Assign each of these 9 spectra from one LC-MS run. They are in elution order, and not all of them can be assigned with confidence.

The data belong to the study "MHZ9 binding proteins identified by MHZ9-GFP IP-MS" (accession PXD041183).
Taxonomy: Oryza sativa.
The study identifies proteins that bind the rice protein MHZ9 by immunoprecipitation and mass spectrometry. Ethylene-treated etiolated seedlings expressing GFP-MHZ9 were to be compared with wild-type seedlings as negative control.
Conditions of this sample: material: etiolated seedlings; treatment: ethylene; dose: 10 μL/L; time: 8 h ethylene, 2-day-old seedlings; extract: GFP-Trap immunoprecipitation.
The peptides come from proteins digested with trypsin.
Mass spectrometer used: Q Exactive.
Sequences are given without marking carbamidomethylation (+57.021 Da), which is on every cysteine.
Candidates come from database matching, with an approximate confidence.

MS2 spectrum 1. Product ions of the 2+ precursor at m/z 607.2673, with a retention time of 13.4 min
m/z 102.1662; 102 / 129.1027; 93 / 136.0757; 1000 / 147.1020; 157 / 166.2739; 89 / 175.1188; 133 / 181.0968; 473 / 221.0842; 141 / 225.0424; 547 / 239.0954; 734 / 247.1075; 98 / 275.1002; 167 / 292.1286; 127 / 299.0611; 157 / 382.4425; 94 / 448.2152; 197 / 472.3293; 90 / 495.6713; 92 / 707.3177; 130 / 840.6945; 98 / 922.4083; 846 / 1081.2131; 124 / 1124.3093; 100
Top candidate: YQSQCVSGER (85%)
Labelled peaks:
Y immonium: 136.0757
y1: 175.1188
b2-NH3: 275.1002
b2: 292.1286
y4: 448.2152
y6: 707.3177
y8: 922.4083

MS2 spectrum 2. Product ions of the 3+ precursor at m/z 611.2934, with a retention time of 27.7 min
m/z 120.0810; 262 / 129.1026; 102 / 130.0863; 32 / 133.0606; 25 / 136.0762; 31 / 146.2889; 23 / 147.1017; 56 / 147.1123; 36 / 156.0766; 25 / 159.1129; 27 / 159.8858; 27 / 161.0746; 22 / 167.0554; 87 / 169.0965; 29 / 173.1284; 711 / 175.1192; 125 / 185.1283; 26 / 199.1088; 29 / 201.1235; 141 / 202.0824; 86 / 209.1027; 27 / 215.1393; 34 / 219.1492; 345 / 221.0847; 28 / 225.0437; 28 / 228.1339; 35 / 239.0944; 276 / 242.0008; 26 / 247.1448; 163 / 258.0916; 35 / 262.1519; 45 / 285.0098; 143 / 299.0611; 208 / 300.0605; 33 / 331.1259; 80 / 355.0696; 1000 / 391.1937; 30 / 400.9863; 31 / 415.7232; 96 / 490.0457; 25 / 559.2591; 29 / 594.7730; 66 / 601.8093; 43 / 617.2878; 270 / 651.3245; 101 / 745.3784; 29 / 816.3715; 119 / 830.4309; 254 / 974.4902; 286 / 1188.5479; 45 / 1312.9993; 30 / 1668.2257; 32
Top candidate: SLSNELANEEKPEESR (99%)
Labelled peaks:
a2: 173.1284
y1: 175.1192
b2: 201.1235
y2: 262.1519
internal SNE: 331.1259
y3: 391.1937
y9++: 559.2591
y10++: 594.7730
y5: 617.2878
y11++: 651.3245
y6: 745.3784
y14++: 816.3715
y10: 1188.5479

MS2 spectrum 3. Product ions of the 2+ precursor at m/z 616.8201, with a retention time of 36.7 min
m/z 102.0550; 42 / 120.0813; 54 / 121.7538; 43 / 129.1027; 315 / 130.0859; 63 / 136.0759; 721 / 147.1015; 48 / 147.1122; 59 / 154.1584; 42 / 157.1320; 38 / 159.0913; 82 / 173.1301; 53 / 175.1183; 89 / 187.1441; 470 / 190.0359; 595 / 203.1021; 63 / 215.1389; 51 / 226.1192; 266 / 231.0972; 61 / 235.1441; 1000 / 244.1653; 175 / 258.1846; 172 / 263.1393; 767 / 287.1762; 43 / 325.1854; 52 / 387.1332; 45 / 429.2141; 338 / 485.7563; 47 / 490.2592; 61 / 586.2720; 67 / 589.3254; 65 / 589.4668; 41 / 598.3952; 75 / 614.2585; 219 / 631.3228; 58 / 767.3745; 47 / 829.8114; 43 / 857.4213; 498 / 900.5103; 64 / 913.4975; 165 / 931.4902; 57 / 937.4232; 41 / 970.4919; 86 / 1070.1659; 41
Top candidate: VYLPECNLPK (99%)
Labelled peaks:
E immonium: 102.0550
y1-H2O: 129.1027
y1-NH3: 130.0859
Y immonium: 136.0759
y1: 147.1122
a2: 235.1441
y2: 244.1653
b2: 263.1393
internal NLP: 325.1854
internal PEC: 387.1332
y7++: 429.2141
y8++: 485.7563
internal PECNL: 614.2585
y5: 631.3228
y7: 857.4213
y8: 970.4919

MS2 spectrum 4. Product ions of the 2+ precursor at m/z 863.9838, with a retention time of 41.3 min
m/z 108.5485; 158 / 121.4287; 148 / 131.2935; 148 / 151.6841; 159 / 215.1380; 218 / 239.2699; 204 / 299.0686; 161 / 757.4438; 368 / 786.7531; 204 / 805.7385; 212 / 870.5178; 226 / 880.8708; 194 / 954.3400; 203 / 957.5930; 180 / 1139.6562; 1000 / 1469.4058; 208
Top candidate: ITGTTNPTALPAETVLK (90%)
Labelled peaks:
b2: 215.1380
y7: 757.4438
y8: 870.5178
y11: 1139.6562

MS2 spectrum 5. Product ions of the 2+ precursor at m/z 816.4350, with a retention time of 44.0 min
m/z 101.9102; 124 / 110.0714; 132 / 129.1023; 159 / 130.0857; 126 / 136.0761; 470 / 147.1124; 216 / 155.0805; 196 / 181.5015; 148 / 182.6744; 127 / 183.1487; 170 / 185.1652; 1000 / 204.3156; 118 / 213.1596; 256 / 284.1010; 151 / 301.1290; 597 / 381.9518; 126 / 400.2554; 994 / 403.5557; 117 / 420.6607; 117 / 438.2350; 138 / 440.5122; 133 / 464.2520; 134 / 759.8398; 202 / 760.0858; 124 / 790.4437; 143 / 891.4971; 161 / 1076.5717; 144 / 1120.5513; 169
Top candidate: IVGDQDLTYNIPGVK (90%)
Labelled peaks:
y1-H2O: 129.1023
y1-NH3: 130.0857
Y immonium: 136.0761
y1: 147.1124
internal PG: 155.0805
a2: 185.1652
b2: 213.1596
y4: 400.2554
y7: 790.4437
y8: 891.4971

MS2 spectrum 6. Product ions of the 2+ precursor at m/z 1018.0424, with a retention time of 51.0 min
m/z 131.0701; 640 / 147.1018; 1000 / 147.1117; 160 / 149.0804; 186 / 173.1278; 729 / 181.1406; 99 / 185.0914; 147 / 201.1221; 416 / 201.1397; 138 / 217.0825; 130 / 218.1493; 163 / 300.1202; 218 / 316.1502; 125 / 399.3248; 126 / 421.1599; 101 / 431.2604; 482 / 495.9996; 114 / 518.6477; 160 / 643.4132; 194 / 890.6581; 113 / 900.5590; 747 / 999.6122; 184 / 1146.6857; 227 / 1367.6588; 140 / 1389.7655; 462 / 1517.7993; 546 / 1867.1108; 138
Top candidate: TVDTTGAGDAFVGSLLVNVAK (99%)
Labelled peaks:
y1: 147.1117
a2: 173.1278
b2: 201.1221
internal DT: 217.0825
y2: 218.1493
b3: 316.1502
y4: 431.2604
y6: 643.4132
y9: 900.5590
y10: 999.6122
y11: 1146.6857
y14: 1389.7655

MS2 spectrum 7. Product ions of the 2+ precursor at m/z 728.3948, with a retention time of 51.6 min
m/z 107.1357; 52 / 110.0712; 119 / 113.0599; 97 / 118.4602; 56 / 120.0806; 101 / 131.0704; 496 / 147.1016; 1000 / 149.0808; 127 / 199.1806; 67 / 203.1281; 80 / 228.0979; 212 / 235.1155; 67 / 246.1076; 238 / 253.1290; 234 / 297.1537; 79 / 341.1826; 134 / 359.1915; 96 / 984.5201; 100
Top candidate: SGTLIDAIGIYVHP (90%)
Labelled peaks:
H immonium: 110.0712
b3-H2O: 228.0979
b3: 246.1076
y2: 253.1290
b4-H2O: 341.1826
b4: 359.1915
y9: 984.5201

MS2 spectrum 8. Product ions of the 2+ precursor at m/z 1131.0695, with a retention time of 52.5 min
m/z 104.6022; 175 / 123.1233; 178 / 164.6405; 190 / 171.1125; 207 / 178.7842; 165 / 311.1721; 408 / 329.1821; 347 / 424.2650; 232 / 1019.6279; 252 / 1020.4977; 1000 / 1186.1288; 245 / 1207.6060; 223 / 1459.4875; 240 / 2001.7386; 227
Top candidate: AVASISAGNDELIGSMIADAIDK (60%)
Labelled peaks:
b2: 171.1125
b4-H2O: 311.1721
b4: 329.1821
y10: 1020.4977

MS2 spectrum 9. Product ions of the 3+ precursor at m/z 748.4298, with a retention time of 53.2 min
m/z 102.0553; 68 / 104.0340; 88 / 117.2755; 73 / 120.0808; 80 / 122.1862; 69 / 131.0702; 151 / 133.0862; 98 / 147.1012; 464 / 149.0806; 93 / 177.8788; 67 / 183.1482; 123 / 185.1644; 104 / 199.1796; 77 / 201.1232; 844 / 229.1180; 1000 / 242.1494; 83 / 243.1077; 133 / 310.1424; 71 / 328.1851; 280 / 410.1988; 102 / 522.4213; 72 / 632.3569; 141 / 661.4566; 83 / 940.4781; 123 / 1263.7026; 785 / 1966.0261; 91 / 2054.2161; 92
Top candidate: DLVLANGALLPLLAQLNEHTK (60%)
Labelled peaks:
E immonium: 102.0553
a2: 201.1232
b2: 229.1180
internal QL: 242.1494
internal ANG: 243.1077
b3: 328.1851
y11++: 632.3569
y8: 940.4781
y11: 1263.7026